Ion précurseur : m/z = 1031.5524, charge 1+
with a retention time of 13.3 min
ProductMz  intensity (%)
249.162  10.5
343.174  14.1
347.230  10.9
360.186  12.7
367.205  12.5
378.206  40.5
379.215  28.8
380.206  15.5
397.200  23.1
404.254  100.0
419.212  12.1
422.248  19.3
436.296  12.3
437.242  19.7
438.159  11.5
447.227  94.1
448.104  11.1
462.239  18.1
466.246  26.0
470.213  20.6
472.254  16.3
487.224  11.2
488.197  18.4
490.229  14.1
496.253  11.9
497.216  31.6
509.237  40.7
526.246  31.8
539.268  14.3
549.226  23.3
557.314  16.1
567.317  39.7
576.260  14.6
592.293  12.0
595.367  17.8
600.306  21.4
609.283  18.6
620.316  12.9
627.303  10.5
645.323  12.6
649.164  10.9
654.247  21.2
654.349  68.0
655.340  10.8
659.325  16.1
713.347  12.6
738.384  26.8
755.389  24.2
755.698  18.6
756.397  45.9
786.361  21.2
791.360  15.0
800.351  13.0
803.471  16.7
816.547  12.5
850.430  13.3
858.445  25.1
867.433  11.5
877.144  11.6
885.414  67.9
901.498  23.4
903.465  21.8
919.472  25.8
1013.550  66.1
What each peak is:
y3: 404.254
y4: 567.317
y5: 654.349
y6: 755.389
b3: 378.206
b6: 756.397
b4-H2O: 447.227
b6-H2O: 738.384
b7-H2O: 867.433
a2: 249.162
precursor-H2O: 1013.550
First choice: IYTSYKEK (0.99)
Chemical formula: C48H74N10O15
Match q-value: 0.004
From protein: Signal peptidase complex subunit 2 (SPCS2, Q15005)
Organism: Homo sapiens
Order not fixed by the main ion series: I1-Y2, E7-K8

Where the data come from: The specimen is from Homo sapiens. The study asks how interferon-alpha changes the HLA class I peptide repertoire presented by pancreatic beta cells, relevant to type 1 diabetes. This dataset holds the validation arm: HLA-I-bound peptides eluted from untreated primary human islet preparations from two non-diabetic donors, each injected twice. The sample: material: pancreatic islets; clinical group: non-diabetic donor; treatment: none (untreated); extract: HLA class I-bound peptides (W6/32 immunoprecipitation). The peptides were measured without protease digestion. Tandem mass spectra were obtained on timsTOF SCP.